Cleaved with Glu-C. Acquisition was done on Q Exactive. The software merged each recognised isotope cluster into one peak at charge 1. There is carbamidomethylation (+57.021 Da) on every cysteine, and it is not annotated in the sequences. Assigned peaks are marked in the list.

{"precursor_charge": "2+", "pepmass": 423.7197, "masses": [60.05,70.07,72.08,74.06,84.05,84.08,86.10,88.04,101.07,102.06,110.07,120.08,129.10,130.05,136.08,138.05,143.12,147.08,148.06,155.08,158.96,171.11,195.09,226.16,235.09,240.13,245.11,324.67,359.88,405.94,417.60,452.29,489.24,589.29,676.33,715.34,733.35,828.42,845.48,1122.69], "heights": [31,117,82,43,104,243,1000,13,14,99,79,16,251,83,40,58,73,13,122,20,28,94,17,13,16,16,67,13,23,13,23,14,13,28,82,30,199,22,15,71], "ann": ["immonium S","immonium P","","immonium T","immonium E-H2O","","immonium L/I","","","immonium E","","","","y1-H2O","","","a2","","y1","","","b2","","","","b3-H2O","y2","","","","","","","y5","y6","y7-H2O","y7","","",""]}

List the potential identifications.
1. LGSSRTPE (85%)
2. LGSGRVEE (10%)

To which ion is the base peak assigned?
m/z: 86.10 | Ion: immonium L/I | Description: the immonium ion of leucine or isoleucine

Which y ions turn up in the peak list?
y1, y2, y5, y6 and y7.

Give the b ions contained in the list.
b2.